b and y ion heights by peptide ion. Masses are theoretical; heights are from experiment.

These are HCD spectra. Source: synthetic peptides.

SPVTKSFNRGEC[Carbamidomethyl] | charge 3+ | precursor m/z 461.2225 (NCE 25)
peak 179.048 16 y1
peak 185.092 20 b2
peak 284.160 5 b3
peak 499.230 14 y8²⁺
peak 549.753 50 y9²⁺
peak 599.288 100 y10²⁺
peak 602.309 11 b11²⁺
peak 635.257 5 y5
peak 647.814 25 y11²⁺
peak 782.325 2 y6
peak 869.357 9 y7

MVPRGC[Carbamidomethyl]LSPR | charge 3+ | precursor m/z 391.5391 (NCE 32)
peak 175.119 9 y1
peak 231.116 3 b2
peak 272.172 4 y2
peak 359.204 3 y3
peak 423.224 3 y7²⁺
peak 471.751 100 y8²⁺
peak 521.285 11 y9²⁺
peak 689.340 10 y6

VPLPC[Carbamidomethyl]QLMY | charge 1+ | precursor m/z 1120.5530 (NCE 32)
peak 182.081 3 y1
peak 197.128 47 b2
peak 310.213 20 b3
peak 313.122 12 y2
peak 407.265 19 b4
peak 426.206 2 y3
peak 554.264 63 y4
peak 567.296 21 b5
peak 695.354 34 b6
peak 714.295 5 y5
peak 808.439 32 b7
peak 811.348 100 y6
peak 924.432 11 y7
peak 939.479 13 b8
peak 1021.485 14 y8

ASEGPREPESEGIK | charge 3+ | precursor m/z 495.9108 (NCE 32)
peak 147.113 30 y1
peak 159.076 28 b2
peak 260.197 4 y2
peak 317.218 15 y3
peak 380.198 2 y7²⁺
peak 533.293 14 y5
peak 571.296 22 y10²⁺
peak 599.807 100 y11²⁺
peak 662.336 4 y6
peak 664.328 83 y12²⁺
peak 707.844 70 y13²⁺
peak 759.388 8 y7

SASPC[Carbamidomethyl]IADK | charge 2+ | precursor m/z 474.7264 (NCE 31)
peak 147.113 16 y1
peak 159.076 92 b2
peak 246.108 20 b3
peak 262.140 12 y2
peak 303.649 4 y5²⁺
peak 333.177 26 y3
peak 352.176 87 y6²⁺
peak 395.692 27 y7²⁺
peak 446.261 28 y4
peak 606.292 44 y5
peak 703.344 100 y6
peak 790.376 69 y7
peak 861.413 3 y8

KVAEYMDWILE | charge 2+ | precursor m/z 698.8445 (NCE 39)
peak 148.060 91 y1
peak 228.171 4 b2
peak 261.145 100 y2
peak 299.208 8 b3
peak 419.194 2 b7²⁺
peak 428.250 12 b4
peak 512.234 8 b8²⁺
peak 568.776 4 b9²⁺
peak 591.314 15 b5
peak 722.354 18 b6
peak 837.381 56 b7
peak 1023.460 33 b8
peak 1136.544 9 b9

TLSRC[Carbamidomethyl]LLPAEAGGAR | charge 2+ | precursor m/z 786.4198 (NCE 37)
peak 175.119 38 y1
peak 215.139 14 b2
peak 246.156 2 y2
peak 302.171 2 b3
peak 303.178 2 y3
peak 360.199 5 y4
peak 431.236 47 y5
peak 458.272 16 b4
peak 471.266 2 b8²⁺
peak 560.279 5 y6
peak 618.303 6 b5
peak 631.316 5 y7
peak 635.838 4 y12²⁺
peak 679.354 7 y13²⁺
peak 728.369 100 y8
peak 731.387 10 b6
peak 735.896 2 y14²⁺
peak 841.453 31 y9
peak 844.471 35 b7
peak 954.537 20 y10
peak 1012.561 8 b9
peak 1114.567 34 y11
peak 1141.603 17 b10
peak 1212.641 5 b11
peak 1269.662 2 b12
peak 1326.683 4 b13
peak 1397.721 2 b14

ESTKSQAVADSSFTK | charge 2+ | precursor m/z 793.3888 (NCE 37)
peak 147.113 40 y1
peak 217.082 10 b2
peak 248.160 84 y2
peak 395.229 42 y3
peak 446.225 9 b4
peak 482.261 38 y4
peak 509.246 2 b10²⁺
peak 533.257 20 b5
peak 569.293 100 y5
peak 634.828 22 y12²⁺
peak 661.315 10 b6
peak 684.320 43 y6
peak 685.352 16 y13²⁺
peak 728.868 3 y14²⁺
peak 732.352 13 b7
peak 755.357 87 y7
peak 831.421 8 b8
peak 854.425 58 y8
peak 925.463 70 y9
peak 1017.485 8 b10
peak 1053.521 29 y10
peak 1104.517 4 b11
peak 1140.553 97 y11
peak 1268.648 9 y12

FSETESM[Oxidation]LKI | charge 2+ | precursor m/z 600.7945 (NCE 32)
peak 132.102 22 y1
peak 235.108 71 b2
peak 260.197 61 y2
peak 373.281 18 y3
peak 520.316 18 y4
peak 607.348 60 y5
peak 736.391 43 y6
peak 837.439 100 y7
peak 966.481 78 y8
peak 1053.513 81 y9

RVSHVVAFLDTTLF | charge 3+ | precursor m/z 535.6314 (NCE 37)
peak 166.086 29 y1
peak 240.638 5 b4²⁺
peak 279.170 8 y2
peak 290.172 17 b5²⁺
peak 339.706 29 b6²⁺
peak 343.209 1 b3
peak 375.224 100 b7²⁺
peak 448.759 44 b8²⁺
peak 480.268 18 b4
peak 481.266 4 y4
peak 505.301 7 b9²⁺
peak 562.814 25 b10²⁺
peak 579.336 14 b5
peak 613.338 3 b11²⁺
peak 678.405 16 b6
peak 749.442 19 b7
peak 896.510 17 b8
peak 1009.594 5 b9
peak 1124.621 6 b10
peak 1125.619 3 y10